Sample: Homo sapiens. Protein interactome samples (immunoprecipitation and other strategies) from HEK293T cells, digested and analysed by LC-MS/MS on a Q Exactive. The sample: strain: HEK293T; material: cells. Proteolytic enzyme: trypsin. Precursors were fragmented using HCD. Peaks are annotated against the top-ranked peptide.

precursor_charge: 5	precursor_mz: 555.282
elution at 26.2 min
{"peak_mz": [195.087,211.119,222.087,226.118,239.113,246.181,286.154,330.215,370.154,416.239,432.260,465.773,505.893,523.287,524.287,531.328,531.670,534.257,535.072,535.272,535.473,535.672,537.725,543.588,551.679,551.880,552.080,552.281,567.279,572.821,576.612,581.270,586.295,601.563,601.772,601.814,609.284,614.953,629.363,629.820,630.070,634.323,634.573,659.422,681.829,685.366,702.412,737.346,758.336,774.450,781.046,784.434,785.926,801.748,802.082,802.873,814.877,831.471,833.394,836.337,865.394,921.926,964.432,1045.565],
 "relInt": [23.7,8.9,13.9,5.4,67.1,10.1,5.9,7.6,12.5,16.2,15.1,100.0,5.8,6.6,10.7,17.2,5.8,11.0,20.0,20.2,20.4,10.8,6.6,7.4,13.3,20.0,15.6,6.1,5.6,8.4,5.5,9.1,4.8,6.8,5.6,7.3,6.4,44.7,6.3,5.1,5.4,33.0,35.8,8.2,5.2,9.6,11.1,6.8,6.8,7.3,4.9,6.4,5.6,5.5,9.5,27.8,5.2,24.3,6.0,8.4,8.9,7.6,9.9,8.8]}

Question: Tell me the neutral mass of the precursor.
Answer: The expression (m/z − 1.00728) × 5 evaluates to 2771.374 Da.

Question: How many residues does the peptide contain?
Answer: It has 24 residues.

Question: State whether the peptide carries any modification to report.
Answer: Yes, as follows: carbamidomethylation on C6.

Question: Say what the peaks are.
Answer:
246.181 y2
432.260 y3
531.328 y4
659.422 y5
330.215 y5 2+
774.450 y6
831.471 y7
416.239 y7 2+
465.773 y8 2+
1045.565 y9
523.287 y9 2+
572.821 y10 2+
629.363 y11 2+
785.926 y14 2+
524.287 y14 3+
801.748 y21 3+
535.072 y23 5+
239.113 b2
370.154 b3
537.725 b9 2+
601.772 b10 2+
758.336 b13 2+
505.893 b13 3+
814.877 b14 2+
543.588 b14 3+
576.612 b15 3+
921.926 b16 2+
614.953 b16 3+
781.046 b21 3+
685.366 y12-NH3 2+
211.119 a2
551.679 parent-H2O 5+
551.880 parent-NH3 5+
286.154 internal VW
535.272 y23 5+ isotope
535.473 y23 5+ 2nd isotope
535.672 y23 5+ 3rd isotope
552.080 parent-NH3 5+ isotope
552.281 parent-NH3 5+ 2nd isotope
802.082 y21 3+ isotope

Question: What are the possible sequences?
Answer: THMSSC[+57.0215]RVDKPSEIVDVGDKVWVK (prob. 0.99)